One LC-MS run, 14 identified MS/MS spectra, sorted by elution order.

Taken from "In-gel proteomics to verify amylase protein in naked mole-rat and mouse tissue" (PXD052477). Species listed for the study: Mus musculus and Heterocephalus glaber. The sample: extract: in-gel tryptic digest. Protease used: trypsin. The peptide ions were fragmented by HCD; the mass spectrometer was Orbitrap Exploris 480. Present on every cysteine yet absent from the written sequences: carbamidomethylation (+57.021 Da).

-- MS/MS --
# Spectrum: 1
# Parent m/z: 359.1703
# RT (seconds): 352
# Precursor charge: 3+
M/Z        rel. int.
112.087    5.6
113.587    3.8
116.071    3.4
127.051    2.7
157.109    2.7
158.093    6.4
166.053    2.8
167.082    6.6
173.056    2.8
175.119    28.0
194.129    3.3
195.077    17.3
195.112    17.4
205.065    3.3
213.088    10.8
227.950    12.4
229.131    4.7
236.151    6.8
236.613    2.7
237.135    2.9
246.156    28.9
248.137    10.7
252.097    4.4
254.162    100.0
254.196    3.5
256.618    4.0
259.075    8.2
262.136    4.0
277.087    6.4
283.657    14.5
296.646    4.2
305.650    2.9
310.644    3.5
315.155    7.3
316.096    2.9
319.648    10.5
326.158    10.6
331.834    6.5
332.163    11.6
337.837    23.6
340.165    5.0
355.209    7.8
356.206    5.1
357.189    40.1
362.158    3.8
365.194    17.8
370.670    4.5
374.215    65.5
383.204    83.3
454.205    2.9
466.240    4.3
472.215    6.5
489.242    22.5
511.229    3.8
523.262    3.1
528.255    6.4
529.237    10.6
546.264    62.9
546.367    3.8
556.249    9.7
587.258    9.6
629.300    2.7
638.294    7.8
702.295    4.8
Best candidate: RPEM[Oxidation]GDQAR (0.99)
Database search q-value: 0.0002 | Observed mass: 1074.489 Da
Peak annotations:
254.16  b(2)
383.20  b(3)
374.22  y(3)
546.26  y(5)
357.19  y(3)-NH3
246.16  y(2)
175.12  y(1)
337.84  prec-CH4SO+++
489.24  y(4)
365.19  b(3)-H2O
529.24  y(5)-NH3
587.26  b(5)
259.08  internal-EM[Oxidation]-H2O
355.21  a(3)
638.29  b(6)-CH4SO
236.15  b(2)-H2O
472.22  y(4)-NH3
158.09  y(1)-NH3
277.09  internal-EM[Oxidation]
528.26  y(5)-H2O
112.09  imm R-NH3
356.21  y(3)-H2O
702.30  b(6)
229.13  y(2)-NH3
466.24  b(4)-CH4SO
256.62  b(4)-H2O++
205.07  internal-M[Oxidation]G
523.26  b(5)-CH4SO
237.14  b(2)-NH3
173.06  internal-GD
629.30  y(6)-CH4SO
157.11  y(1)-H2O
236.61  y(4)-NH3++

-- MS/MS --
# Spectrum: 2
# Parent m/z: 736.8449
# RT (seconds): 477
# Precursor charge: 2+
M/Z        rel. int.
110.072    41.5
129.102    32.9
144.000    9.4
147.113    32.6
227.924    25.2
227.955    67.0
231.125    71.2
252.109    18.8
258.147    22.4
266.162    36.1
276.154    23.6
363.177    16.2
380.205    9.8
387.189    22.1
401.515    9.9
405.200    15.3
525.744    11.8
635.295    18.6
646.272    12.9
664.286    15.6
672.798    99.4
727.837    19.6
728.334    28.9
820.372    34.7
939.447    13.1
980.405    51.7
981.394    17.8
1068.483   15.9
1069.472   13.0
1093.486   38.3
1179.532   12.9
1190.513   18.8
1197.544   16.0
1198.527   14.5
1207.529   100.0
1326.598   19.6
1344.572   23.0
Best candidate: KHNLCGQTEEEK (0.99)
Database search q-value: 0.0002 | Observed mass: 1471.675 Da
Peak annotations:
1207.53  y(10)
672.80  y(11)++
980.41  y(8)
110.07  imm H
1093.49  y(9)
266.16  b(2)
820.37  y(7)
129.10  y(1)-H2O
147.11  y(1)
728.33  prec-NH3++
276.15  y(2)
1344.57  y(11)
258.15  y(2)-H2O
387.19  y(3)-H2O
727.84  prec-H2O++
252.11  internal-HN
1190.51  y(10)-NH3
635.30  y(5)
363.18  b(3)-NH3
1197.54  b(10)
1068.48  b(9)
664.29  y(11)-NH3++
405.20  y(3)
939.45  b(8)
1179.53  b(10)-H2O
525.74  b(9)-H2O++
380.21  b(3)

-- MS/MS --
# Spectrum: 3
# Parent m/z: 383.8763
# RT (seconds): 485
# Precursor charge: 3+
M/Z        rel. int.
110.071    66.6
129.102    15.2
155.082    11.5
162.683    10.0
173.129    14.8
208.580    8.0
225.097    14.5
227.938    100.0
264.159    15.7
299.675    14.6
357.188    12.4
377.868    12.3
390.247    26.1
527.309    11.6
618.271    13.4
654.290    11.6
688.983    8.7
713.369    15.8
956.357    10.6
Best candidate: HSIVDAHSRK (0.99)
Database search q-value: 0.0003 | Observed mass: 1148.607 Da
Peak annotations:
110.07  imm H
390.25  y(3)
713.37  y(6)
264.16  y(4)++
129.10  y(1)-H2O
299.68  y(5)++
225.10  b(2)
357.19  y(6)++
377.87  prec-H2O+++
527.31  y(4)

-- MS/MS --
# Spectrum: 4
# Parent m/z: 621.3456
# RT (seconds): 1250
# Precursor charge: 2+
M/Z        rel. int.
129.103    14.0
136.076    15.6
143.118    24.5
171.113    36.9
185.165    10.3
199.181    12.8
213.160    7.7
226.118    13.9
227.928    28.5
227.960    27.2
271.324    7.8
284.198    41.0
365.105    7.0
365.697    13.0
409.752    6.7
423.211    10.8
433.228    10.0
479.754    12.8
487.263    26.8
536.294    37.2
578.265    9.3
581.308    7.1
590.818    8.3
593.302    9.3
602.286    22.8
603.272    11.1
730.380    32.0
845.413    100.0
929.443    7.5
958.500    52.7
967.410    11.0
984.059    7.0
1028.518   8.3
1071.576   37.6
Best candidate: AVLIDKDQSPR (0.99)
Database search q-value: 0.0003 | Observed mass: 1240.677 Da
Peak annotations:
845.41  y(7)
958.50  y(8)
284.20  b(3)
1071.58  y(9)
536.29  y(9)++
171.11  b(2)
730.38  y(6)
487.26  y(4)
143.12  a(2)
602.29  y(5)
365.70  y(6)++
479.75  y(8)++
423.21  y(7)++
185.17  internal-VL-CO
213.16  internal-VL

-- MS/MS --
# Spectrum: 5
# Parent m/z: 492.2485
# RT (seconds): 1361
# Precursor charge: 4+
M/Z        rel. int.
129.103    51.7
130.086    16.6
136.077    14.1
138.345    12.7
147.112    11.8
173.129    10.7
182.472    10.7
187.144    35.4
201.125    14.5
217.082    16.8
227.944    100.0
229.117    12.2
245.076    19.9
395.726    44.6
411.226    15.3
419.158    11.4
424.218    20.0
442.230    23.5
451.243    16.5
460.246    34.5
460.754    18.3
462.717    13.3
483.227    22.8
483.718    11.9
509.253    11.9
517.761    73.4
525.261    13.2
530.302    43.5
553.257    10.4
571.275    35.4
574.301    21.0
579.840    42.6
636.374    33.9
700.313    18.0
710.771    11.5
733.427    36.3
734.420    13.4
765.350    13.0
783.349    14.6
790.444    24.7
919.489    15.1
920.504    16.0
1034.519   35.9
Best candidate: ETKTEETLDEGPPKYTK (0.99)
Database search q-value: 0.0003 | Observed mass: 1964.965 Da
Peak annotations:
517.76  y(9)++
129.10  y(1)-H2O
395.73  y(7)++
733.43  y(6)
1034.52  y(9)
571.28  b(5)-H2O
460.25  b(4)
636.37  y(5)
790.44  y(7)
442.23  b(4)-H2O
574.30  y(10)++
245.08  internal-DE
700.31  b(6)-H2O
217.08  internal-DE-CO
130.09  y(1)-NH3
451.24  y(8)-H2O++
411.23  y(3)
919.49  y(8)
201.13  internal-LD-CO
136.08  imm Y
229.12  internal-LD
509.25  y(9)-NH3++
147.11  y(1)

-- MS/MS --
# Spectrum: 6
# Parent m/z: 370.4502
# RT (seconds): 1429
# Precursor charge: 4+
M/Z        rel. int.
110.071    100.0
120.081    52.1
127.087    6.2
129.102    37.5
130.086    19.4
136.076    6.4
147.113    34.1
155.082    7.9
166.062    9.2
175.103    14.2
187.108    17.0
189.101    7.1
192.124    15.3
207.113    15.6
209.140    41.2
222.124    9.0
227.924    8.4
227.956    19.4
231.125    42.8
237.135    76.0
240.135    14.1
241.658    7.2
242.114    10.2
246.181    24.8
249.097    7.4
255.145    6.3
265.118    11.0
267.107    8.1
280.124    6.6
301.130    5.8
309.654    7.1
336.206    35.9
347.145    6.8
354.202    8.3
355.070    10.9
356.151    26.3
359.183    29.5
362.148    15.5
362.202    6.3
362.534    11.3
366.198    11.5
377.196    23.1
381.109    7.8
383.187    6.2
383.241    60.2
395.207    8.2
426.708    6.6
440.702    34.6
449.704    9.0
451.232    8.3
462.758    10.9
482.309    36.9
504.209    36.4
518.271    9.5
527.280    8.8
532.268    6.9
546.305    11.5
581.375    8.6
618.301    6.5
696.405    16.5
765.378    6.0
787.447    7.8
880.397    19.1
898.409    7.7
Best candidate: EKHPGSFDVVHVK (0.99)
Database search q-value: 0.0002 | Observed mass: 1477.772 Da
Peak annotations:
110.07  imm H
237.14  internal-VH
383.24  y(3)
120.08  imm F
209.14  internal-VH-CO
129.10  y(1)-H2O
482.31  y(4)
504.21  internal-PGSFD
336.21  internal-VVH
440.70  b(8)-H2O++
147.11  y(1)
246.18  y(2)
377.20  b(3)-H2O
130.09  y(1)-NH3
880.40  b(8)-H2O
696.41  y(6)
192.12  y(3)++
240.14  b(2)-H2O
366.20  prec-NH3++++
242.11  internal-PGS
449.70  b(8)++
581.38  y(5)
451.23  internal-DVVH
395.21  b(3)
155.08  internal-PG
898.41  b(8)
241.66  y(4)++
189.10  b(3)-H2O++
309.65  b(6)-H2O++
618.30  b(6)-H2O
362.20  y(10)+++
127.09  internal-PG-CO
383.19  b(7)-H2O++
765.38  b(7)-H2O

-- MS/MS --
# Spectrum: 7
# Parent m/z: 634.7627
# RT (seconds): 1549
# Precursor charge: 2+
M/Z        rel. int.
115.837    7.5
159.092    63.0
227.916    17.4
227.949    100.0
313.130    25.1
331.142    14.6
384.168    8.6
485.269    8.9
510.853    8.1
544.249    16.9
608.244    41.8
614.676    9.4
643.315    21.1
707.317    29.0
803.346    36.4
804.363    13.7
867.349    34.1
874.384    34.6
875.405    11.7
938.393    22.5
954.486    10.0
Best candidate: GSWACVGDM[Oxidation]NR (0.90)
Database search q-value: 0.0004 | Observed mass: 1267.511 Da
Peak annotations:
159.09  imm W
608.24  y(5)
803.35  y(7)-CH4SO
874.38  y(8)-CH4SO
867.35  y(7)
707.32  y(6)
313.13  b(3)-H2O
938.39  y(8)
643.32  y(6)-CH4SO
544.25  y(5)-CH4SO
331.14  b(3)
384.17  b(4)-H2O

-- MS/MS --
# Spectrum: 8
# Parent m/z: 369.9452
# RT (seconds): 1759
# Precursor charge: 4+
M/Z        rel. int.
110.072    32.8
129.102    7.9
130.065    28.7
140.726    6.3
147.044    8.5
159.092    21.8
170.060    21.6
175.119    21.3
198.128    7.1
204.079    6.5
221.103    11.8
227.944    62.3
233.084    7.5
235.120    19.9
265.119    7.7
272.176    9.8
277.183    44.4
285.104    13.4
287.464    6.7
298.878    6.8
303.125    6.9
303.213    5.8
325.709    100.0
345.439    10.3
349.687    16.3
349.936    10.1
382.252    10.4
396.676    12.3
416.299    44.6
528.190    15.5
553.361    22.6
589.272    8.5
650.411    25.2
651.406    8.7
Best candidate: HM[Oxidation]ENWIPHLKR (0.99)
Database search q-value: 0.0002 | Observed mass: 1475.752 Da
Peak annotations:
325.71  y(5)++
416.30  y(3)
277.18  y(4)++
110.07  imm H
650.41  y(5)
553.36  y(4)
159.09  imm W
175.12  y(1)
235.12  internal-PH
528.19  b(4)
285.10  b(2)
221.10  b(2)-CH4SO
382.25  y(6)++
303.21  y(2)

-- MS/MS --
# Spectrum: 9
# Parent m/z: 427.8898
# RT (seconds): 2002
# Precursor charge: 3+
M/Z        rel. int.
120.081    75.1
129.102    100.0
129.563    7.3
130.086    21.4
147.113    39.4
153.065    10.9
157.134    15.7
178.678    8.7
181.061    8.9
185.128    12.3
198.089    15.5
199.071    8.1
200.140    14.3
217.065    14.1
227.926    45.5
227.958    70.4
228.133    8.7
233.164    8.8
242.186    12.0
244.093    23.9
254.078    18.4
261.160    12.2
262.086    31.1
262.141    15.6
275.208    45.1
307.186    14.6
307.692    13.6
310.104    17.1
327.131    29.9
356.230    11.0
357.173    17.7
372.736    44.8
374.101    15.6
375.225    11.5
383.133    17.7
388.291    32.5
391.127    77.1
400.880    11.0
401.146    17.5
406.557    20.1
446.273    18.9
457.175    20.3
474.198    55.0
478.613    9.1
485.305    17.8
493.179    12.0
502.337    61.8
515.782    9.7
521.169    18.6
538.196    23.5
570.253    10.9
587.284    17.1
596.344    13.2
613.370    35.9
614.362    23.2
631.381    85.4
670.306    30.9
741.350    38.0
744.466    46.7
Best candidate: M[Oxidation]NEFLENLKK (0.99)
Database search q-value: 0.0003 | Observed mass: 1280.648 Da
Peak annotations:
129.10  y(1)-H2O
631.38  y(5)
391.13  b(3)
120.08  imm F
502.34  y(4)
474.20  b(4)-CH4SO
744.47  y(6)
275.21  y(2)
372.74  y(6)++
147.11  y(1)
613.37  y(5)-H2O
388.29  y(3)
262.09  b(2)
327.13  b(3)-CH4SO
244.09  internal-NE
538.20  b(4)
614.36  y(5)-NH3
130.09  y(1)-NH3
406.56  prec-CH4SO+++
446.27  y(7)++
521.17  b(4)-NH3
485.31  y(4)-NH3
587.28  b(5)-CH4SO
374.10  b(3)-NH3
198.09  b(2)-CH4SO
307.19  y(5)-H2O++
200.14  internal-NL-CO
261.16  internal-FL
242.19  internal-LK
356.23  internal-NLK
233.16  internal-FL-CO
228.13  internal-NL

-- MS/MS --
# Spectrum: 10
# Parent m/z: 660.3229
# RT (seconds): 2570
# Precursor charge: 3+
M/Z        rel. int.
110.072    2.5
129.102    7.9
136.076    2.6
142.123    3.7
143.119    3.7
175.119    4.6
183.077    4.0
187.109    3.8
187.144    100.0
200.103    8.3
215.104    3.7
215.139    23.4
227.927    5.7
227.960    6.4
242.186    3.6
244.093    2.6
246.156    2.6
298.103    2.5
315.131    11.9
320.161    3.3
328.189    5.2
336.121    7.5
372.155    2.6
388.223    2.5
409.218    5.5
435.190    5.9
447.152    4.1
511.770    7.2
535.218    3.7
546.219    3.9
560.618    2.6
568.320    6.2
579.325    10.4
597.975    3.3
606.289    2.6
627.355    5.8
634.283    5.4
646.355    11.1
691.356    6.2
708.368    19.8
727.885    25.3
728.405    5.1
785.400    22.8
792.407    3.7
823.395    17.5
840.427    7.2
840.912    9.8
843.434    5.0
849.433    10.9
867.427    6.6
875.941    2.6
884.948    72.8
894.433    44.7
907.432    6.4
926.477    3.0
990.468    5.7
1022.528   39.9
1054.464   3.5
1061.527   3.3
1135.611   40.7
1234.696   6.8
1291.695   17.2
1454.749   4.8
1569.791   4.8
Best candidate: VDILENQLM[Oxidation]DTGM[Oxidation]QLAR (0.90)
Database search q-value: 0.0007 | Observed mass: 1977.947 Da
Peak annotations:
907.43  y(8)
691.36  y(6)
627.36  y(6)-CH4SO
990.47  y(9)-CH4SO
328.19  b(3)
728.41  y(7)-CH4SO
843.43  y(8)-CH4SO
175.12  y(1)
187.11  a(2)
215.10  b(2)
792.41  y(7)
1054.46  y(9)
246.16  y(2)

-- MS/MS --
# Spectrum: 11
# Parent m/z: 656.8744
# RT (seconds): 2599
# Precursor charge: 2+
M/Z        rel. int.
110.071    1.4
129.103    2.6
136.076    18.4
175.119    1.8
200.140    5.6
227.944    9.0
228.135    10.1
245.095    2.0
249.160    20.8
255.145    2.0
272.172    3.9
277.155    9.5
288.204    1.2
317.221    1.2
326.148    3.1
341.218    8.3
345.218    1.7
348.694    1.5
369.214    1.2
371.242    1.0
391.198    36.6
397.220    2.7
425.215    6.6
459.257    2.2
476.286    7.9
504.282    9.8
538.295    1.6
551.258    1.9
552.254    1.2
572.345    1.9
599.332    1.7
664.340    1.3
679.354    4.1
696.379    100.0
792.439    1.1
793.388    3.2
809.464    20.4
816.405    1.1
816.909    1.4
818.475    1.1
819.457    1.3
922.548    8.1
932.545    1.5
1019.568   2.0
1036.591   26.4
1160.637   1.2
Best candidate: YINLIPNNVPR (0.99)
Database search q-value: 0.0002 | Observed mass: 1311.734 Da
Peak annotations:
696.38  y(6)
391.20  b(3)
1036.59  y(9)
249.16  a(2)
809.46  y(7)
136.08  imm Y
228.14  internal-IN
504.28  b(4)
277.16  b(2)
341.22  internal-INL
922.55  y(8)
476.29  a(4)
425.22  internal-PNNV
200.14  internal-IN-CO
679.35  y(6)-NH3
272.17  y(2)
326.15  internal-PNN
255.15  y(2)-NH3
1019.57  y(9)-NH3
175.12  y(1)
599.33  y(5)
348.69  y(6)++
792.44  y(7)-NH3
371.24  y(3)
Probable co-eluting peptide: HGVQELEIELQSQLSKK, charge 3, m/z 656.03; its peaks: b(5) 551.26, b(6) 664.34, b(7) 793.39, y(7) 818.48

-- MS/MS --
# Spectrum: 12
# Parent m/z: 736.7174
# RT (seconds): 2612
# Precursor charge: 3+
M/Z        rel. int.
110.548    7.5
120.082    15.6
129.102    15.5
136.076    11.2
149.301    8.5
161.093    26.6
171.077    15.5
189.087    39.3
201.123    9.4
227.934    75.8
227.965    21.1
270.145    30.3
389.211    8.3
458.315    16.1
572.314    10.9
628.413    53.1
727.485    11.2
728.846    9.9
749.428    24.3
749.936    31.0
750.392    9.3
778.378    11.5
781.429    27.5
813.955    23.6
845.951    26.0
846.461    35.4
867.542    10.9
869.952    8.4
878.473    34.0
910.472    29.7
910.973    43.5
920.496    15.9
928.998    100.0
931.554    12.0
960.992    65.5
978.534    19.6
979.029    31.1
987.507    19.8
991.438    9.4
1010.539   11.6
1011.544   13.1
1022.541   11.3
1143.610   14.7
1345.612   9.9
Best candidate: TSVTEEYRVPDGM[Oxidation]VGLIIGR (0.99)
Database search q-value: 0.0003 | Observed mass: 2207.130 Da
Peak annotations:
929.00  y(17)-CH4SO++
960.99  y(17)++
628.41  y(6)
910.97  y(16)++ iso1
189.09  b(2)
878.47  y(16)-CH4SO++
979.03  y(18)-CH4SO++ iso1
749.94  y(14)-CH4SO++ iso1
270.15  b(3)-H2O
910.47  y(16)++
781.43  y(14)++
161.09  a(2)
845.95  y(15)++
749.43  y(14)-CH4SO++
813.96  y(15)-CH4SO++
978.53  y(18)-CH4SO++
458.32  y(4)
171.08  b(2)-H2O
1143.61  y(11)
931.55  y(9)
1010.54  y(18)++
136.08  imm Y
727.49  y(7)
572.31  y(11)++
867.54  y(9)-CH4SO

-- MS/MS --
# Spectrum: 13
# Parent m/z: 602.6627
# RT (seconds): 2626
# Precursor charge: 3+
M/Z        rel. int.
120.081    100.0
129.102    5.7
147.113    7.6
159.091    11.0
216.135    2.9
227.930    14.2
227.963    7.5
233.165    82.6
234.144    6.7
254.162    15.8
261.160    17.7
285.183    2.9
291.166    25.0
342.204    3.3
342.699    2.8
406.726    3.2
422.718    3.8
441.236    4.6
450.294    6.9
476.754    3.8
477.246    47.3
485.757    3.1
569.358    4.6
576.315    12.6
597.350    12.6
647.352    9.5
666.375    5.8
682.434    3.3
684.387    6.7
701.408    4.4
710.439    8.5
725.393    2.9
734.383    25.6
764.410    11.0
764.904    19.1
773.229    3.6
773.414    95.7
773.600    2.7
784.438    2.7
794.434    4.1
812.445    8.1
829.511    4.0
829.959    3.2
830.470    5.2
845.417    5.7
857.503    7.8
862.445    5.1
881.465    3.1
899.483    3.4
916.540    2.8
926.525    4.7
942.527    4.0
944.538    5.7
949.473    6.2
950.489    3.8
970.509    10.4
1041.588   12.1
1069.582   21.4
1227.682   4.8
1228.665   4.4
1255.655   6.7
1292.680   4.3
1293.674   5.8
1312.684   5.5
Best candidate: FLPRPVFSQSAVWGSK (0.99)
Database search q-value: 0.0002 | Observed mass: 1804.966 Da
Peak annotations:
120.08  imm F
773.41  y(14)++
233.17  a(2)
477.25  y(4)
734.38  y(7)
291.17  y(3)
764.90  y(14)-NH3++
261.16  b(2)
254.16  internal-PR
576.32  y(5)
597.35  internal-PRPVF
764.41  y(14)-H2O++
159.09  imm W
647.35  y(6)
710.44  b(6)
857.50  b(7)
147.11  y(1)
684.39  internal-PRPVFS
234.14  y(2)
949.47  y(9)
129.10  y(1)-H2O
944.54  b(8)
845.42  y(8)-NH3
862.45  y(8)
926.53  b(8)-H2O
829.51  a(7)
422.72  y(8)-H2O++
829.96  y(15)++
216.14  y(2)-H2O
916.54  a(8)

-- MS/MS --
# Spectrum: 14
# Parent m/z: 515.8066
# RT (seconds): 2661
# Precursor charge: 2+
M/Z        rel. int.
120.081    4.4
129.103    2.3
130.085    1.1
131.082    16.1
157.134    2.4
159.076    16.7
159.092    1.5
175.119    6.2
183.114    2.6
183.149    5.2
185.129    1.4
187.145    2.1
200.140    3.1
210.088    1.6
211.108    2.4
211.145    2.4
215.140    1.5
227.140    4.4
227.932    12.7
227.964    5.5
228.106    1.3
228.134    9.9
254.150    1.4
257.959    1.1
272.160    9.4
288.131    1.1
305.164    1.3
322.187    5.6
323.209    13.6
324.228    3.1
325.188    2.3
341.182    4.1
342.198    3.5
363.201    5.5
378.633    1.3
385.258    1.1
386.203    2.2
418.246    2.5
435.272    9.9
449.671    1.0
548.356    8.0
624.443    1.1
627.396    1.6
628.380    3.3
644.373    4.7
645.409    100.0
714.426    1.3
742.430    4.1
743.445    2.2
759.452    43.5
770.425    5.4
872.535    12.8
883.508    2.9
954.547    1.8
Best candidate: SALNPILFR (0.99)
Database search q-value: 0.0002 | Observed mass: 1029.599 Da
Peak annotations:
645.41  y(5)
759.45  y(6)
159.08  b(2)
131.08  a(2)
323.21  y(5)++
872.54  y(7)
228.13  internal-LN
435.27  y(3)
272.16  b(3)
548.36  y(4)
175.12  y(1)
322.19  y(2)
183.15  internal-PI-CO
120.08  imm F
742.43  y(6)-NH3
628.38  y(5)-NH3
324.23  internal-PIL
200.14  internal-LN-CO
418.25  y(3)-NH3
211.15  internal-PI
157.13  internal-AL-CO
325.19  internal-LNP
386.20  b(4)
254.15  b(3)-H2O
185.13  internal-AL
305.16  y(2)-NH3